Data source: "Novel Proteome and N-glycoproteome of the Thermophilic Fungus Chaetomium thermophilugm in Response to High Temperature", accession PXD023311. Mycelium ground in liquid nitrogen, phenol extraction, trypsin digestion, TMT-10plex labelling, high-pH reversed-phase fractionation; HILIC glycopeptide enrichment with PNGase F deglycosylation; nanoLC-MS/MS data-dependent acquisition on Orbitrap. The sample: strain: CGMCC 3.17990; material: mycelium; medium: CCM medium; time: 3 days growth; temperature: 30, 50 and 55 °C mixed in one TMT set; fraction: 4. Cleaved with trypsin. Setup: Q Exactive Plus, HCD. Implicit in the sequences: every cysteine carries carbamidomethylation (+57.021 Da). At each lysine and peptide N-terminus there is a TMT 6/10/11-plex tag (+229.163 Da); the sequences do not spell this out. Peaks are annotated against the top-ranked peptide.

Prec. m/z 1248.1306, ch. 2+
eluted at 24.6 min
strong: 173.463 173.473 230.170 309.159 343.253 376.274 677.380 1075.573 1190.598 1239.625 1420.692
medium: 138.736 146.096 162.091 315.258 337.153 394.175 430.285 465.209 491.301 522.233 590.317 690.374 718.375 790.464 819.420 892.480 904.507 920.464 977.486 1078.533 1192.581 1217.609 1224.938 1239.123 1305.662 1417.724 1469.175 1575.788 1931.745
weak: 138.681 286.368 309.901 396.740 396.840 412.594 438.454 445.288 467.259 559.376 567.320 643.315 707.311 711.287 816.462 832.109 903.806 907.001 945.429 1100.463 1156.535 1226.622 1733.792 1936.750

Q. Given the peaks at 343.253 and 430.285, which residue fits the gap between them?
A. They sit 87.032 apart, and that matches serine (S) (residue mass 87.032).

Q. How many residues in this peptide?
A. Length: 18 residues.

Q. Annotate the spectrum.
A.
230.170	whole tag
315.258	a1
343.253	b1
376.274	y1
430.285	b2
491.301	y2
590.317	b3
677.380	y3
690.374	a4
718.375	b4
790.464	y4
819.420	b5
904.507	y5
920.464	b6
977.486	b7
1075.573	y7
1078.533	b8
1190.598	y8
1192.581	b9
1239.123	prec-18^2
1239.625	prec-17^2
1305.662	b10
1417.724	y10
1420.692	b11
1575.788	y12

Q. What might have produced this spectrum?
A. ISCQTTGTNIN(+0.98)GNNLWDK
Reliability: high, 99%
Runners-up: nothing close

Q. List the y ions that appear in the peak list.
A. y1, y2, y3, y4, y5, y7, y8, y10 and y12.

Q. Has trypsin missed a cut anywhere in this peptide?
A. No.

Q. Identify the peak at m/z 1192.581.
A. m/z 1192.581 = b9; the first 9 residues (ISCQTTGTN), charge 1+.